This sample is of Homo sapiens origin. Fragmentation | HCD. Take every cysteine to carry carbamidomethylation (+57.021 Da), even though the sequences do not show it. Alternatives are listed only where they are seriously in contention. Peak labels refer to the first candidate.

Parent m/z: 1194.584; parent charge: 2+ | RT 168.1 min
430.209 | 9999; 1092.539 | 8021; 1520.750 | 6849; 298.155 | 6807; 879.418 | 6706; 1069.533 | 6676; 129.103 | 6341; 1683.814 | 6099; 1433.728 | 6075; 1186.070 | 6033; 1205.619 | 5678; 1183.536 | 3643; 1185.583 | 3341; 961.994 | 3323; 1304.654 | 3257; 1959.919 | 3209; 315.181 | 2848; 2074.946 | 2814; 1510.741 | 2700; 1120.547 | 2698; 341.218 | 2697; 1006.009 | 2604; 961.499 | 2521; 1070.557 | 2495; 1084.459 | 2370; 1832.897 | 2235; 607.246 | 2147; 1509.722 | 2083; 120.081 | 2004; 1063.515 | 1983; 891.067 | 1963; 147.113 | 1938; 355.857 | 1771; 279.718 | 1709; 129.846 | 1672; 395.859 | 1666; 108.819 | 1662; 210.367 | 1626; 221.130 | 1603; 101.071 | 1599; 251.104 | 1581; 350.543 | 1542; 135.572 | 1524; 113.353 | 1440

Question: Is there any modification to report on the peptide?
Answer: No reportable modification.

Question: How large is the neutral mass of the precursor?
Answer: Applying (m/z − 1.00728) × 2 yields 2387.153 Da.

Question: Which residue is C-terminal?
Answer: M, methionine.

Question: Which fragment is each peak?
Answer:
- y2 +TM, 251.104
- y8, 879.418
- y10 +GR, 1092.539
- y11 +L, 1205.619
- y13 +EV, 1433.728
- y14 +S, 1520.750
- y15 +Y, 1683.814
- b2 +KW, 315.181
- b3 +D, 430.209
- b8, 1084.459
- b9 +V, 1183.536
- b12 +LGR, 1509.722
- b16^2, 961.499
- b18^2 +SE, 1069.533
- b2-NH3, 298.155
- p-H2O^2, 1185.583
- p-NH3^2, 1186.070
- imm Q, 101.071
- imm F, 120.081
- b16^2 M+1, 961.994

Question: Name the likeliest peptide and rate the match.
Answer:
1) KWDQFYSEVLGRPTTLSETM [very strong]

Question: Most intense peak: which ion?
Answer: The ion observed at m/z 430.209 is b3. It represents the first 3 residues (KWD), charge 1+.

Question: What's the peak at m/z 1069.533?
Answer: m/z 1069.533 represents b18^2, namely the first 18 residues (KWDQFYSEVLGRPTTLSE), charge 2+.